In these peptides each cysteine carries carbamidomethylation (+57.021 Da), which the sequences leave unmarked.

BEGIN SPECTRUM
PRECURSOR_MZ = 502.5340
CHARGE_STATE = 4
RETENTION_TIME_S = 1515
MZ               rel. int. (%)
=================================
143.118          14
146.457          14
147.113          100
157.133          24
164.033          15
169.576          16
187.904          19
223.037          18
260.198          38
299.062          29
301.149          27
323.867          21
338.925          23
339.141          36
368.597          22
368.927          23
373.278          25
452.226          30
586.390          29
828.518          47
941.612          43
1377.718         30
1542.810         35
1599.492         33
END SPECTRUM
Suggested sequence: SGVGSVGAISNHLIEVNLLK, fairly high
Modifications: none
Chemical formula: C88H151N25O28
Precursor mass error: -4.5 ppm
Protein match: Adenosine deaminase (HP_0267, O25046)
Taxon: Helicobacter pylori
Matched peaks: [(147.11, "y1"), (828.52, "y7"), (941.61, "y8"), (260.20, "y2"), (339.14, "int. SNH"), (452.23, "int. ISNH"), (586.39, "y5"), (301.15, "b4"), (373.28, "y3")]

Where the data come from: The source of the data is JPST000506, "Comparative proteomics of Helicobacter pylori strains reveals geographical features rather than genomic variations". Recorded for this sample: organism: Helicobacter pylori. The peptides come from proteins digested with trypsin.